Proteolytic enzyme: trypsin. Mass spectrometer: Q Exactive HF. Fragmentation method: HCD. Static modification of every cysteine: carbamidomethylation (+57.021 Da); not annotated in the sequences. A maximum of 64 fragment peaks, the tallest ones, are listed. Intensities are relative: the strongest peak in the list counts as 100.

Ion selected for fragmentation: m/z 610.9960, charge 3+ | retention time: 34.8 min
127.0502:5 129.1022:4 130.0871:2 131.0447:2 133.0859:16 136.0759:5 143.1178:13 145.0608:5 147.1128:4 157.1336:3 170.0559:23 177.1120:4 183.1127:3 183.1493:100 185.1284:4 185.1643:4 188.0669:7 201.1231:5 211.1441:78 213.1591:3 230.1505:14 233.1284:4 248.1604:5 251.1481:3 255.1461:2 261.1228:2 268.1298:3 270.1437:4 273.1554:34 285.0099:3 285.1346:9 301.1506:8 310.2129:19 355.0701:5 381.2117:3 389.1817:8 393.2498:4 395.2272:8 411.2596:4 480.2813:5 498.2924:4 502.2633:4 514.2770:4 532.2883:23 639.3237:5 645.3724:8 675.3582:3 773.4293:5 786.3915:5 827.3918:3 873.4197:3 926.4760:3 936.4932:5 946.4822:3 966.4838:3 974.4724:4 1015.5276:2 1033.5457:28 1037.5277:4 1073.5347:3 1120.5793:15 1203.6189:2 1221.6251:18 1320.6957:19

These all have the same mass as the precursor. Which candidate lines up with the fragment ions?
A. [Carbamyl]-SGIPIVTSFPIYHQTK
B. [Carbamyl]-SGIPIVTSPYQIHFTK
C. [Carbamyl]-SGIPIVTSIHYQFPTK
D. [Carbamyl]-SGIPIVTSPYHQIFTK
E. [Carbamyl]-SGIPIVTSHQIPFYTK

B

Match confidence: very likely, 90%
Peak assignments: 129.10 = y1-H2O; 130.09 = y1-NH3; 131.04 = b1; 136.08 = imm Y; 147.11 = y1; 170.06 = b2-H2O; 188.07 = b2; 230.15 = y2-H2O; 248.16 = y2; 273.16 = a3; 301.15 = b3; 310.21 = PIV internal; 389.18 = PYQ internal; 395.23 = y3; 411.26 = PIVT internal; 498.29 = PIVTS internal; 502.26 = PYQI internal; 514.28 = y4-H2O; 532.29 = y4; 639.32 = PYQIH internal; 645.37 = y5; 773.43 = y6; 786.39 = PYQIHF internal; 936.49 = y7; 1015.53 = y8-H2O; 1033.55 = y8; 1120.58 = y9; 1203.62 = y10-H2O; 1221.63 = y10; 1320.70 = y11